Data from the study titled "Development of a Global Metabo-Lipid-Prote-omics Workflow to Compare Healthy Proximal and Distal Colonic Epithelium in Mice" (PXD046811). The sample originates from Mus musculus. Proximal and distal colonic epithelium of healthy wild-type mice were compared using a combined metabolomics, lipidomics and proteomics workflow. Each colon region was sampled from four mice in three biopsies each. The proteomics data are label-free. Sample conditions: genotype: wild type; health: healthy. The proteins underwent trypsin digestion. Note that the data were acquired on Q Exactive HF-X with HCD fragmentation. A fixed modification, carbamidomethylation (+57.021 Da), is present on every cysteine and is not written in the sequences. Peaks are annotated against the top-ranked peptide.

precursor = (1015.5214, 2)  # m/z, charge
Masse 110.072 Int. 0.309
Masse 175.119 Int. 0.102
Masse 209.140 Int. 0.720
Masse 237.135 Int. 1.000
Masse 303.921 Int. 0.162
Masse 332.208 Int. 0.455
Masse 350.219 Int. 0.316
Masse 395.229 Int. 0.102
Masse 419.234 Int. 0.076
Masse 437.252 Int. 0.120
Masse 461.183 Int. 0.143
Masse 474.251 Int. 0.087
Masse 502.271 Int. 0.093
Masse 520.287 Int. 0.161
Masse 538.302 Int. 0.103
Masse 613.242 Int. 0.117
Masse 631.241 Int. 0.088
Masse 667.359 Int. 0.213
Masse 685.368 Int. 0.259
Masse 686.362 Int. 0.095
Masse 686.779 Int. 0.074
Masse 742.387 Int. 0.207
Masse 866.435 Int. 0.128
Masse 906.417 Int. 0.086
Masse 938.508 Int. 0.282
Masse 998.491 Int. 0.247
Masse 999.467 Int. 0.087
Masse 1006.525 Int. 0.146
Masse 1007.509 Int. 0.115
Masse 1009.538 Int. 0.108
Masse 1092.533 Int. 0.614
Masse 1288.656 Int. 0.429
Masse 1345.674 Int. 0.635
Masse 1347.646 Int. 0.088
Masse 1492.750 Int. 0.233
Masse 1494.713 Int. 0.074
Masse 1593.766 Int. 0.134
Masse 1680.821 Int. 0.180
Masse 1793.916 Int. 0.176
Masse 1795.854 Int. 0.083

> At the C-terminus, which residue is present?
Arginine, symbol R.

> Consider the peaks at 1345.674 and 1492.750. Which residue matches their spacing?
Spacing 147.076 -> phenylalanine (F), residue mass 147.068.

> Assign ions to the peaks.
* 175.119 = y1 +R
* 866.435 = y8
* 1092.533 = y10 +PE
* 1288.656 = y12 +PV
* 1345.674 = y13 +G
* 1492.750 = y14 +F
* 1680.821 = y16 +ST
* 1793.916 = y17 +L
* 237.135 = b2 +HV
* 350.219 = b3 +L
* 437.252 = b4 +S
* 538.302 = b5 +T
* 685.368 = b6 +F
* 742.387 = b7 +G
* 938.508 = b9 +PV
* 332.208 = b3-H2O
* 419.234 = b4-H2O
* 520.287 = b5-H2O
* 667.359 = b6-H2O
* 209.140 = a2
* 1006.525 = parent-H2O++
* 110.072 = Imm-H

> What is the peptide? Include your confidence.
HVLSTFGPVPEFSGATVER, probability 99%

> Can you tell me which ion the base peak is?
That's b2 at m/z 237.135, in other words the first 2 residues (HV), charge 1+.

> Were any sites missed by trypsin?
The peptide contains none.

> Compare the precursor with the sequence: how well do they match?
Since the calculated m/z is 1015.5207, the error works out to +0.7 ppm.

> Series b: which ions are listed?
b2, b3, b4, b5, b6, b7 and b9.